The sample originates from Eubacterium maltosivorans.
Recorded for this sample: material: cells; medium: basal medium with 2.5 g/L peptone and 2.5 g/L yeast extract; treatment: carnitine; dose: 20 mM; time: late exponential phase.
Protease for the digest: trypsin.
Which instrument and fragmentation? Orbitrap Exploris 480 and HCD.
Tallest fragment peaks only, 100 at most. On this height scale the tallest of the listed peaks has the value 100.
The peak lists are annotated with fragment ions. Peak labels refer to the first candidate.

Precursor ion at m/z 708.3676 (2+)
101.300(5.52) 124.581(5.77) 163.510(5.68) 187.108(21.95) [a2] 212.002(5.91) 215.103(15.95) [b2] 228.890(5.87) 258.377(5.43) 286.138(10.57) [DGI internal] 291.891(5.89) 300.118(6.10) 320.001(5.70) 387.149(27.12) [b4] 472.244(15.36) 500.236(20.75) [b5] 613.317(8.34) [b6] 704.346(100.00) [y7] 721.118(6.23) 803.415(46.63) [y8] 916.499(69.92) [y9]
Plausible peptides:
1) DVDGIIVPGGFGNR	fairly confident, 90%
Modified residues: none; Molecular formula: C62H98N18O20; Intensity explained: 81%; Bonds covered: 5 of 13; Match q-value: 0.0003; Taxon: Eubacterium maltosivorans; Order not shown by the fragments: D1-V2, D3-G4, P8-R14